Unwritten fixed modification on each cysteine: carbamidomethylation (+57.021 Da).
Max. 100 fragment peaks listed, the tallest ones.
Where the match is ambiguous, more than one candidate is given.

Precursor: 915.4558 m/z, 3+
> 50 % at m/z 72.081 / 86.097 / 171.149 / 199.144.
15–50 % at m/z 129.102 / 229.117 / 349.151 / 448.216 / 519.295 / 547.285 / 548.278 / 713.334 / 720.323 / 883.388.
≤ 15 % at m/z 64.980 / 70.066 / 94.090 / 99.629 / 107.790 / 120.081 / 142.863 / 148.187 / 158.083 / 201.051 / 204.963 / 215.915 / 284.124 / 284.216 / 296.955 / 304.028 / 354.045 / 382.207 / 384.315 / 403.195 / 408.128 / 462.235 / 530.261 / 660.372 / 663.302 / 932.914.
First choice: VVSNFIIQALKGEDM(+15.99)TVYGDGSQTR
Probability: 0.90
Could also be: -
Calculated mass: 2743.3487 Da
Precursor error: -1.1 ppm
Intensity explained: 62%
Bonds covered: 7 of 24
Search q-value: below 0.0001
Neutral mass: 2743.346 Da
Marked peaks: y5 548.278 | y6 663.302 | y7 720.323 | y8 883.388 | b2 199.144 | b5 547.285 | b6 660.372 | b4-H2O 382.207 | b5-NH3 530.261 | a2 171.149 | a5 519.295 | internal SNF 349.151 | internal VSNF 448.216 | internal SNFI 462.235 | V immonium 72.081 | L/I immonium 86.097 | F immonium 120.081

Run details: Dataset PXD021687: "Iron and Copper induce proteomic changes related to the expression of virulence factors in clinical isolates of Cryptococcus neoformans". In terms of species, the sample is from Cryptococcus neoformans VNI. Sample details: strain: clinical isolate 2807 (VNI); material: cytoplasmic protein extract of yeast cells; medium: minimal medium. Proteolysis was carried out with trypsin. The mass spectrometer was Q Exactive HF.